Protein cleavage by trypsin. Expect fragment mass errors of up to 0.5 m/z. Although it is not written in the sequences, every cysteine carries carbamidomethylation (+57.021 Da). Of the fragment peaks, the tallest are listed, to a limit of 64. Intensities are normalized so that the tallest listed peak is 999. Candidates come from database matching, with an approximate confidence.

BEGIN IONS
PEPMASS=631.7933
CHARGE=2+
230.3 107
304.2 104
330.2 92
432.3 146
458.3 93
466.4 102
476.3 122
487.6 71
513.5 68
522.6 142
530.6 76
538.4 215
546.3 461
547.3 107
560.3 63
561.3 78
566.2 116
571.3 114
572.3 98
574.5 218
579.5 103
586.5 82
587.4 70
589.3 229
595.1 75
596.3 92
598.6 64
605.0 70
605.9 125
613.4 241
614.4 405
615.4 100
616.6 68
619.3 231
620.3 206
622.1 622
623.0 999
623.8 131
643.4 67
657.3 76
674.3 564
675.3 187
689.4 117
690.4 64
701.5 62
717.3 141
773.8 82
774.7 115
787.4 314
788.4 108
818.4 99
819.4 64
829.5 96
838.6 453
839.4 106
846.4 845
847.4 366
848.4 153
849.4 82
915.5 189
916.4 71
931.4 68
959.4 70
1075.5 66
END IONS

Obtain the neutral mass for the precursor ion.
The expression (m/z − 1.00728) × 2 evaluates to 1261.572 Da.

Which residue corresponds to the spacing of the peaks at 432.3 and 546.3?
gap=114.0; residue=asparagine (N); residue mass=114.0

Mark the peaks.
304.2	y2 +ER
432.3	y3 +Q
546.3	y4 +N
674.3	y5 +Q
787.4	y6 +L
915.5	y7 +Q
476.3	b4
589.3	b5 +L
717.3	b6 +Q
959.4	b8 +NQ
657.3	y5-NH3
571.3	b5-H2O
561.3	a5
689.4	a6
931.4	a8
458.3	y7^2 or b4-H2O
623.0	precursor-H2O^2
547.3	y4 iso1
675.3	y5 iso1
788.4	y6 iso1
916.4	y7 iso1

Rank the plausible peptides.
1. MSEQLQNQER, probability 99%

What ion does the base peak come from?
The ion at m/z 623.0 is precursor-H2O^2, corresponding to the whole peptide after loss of water.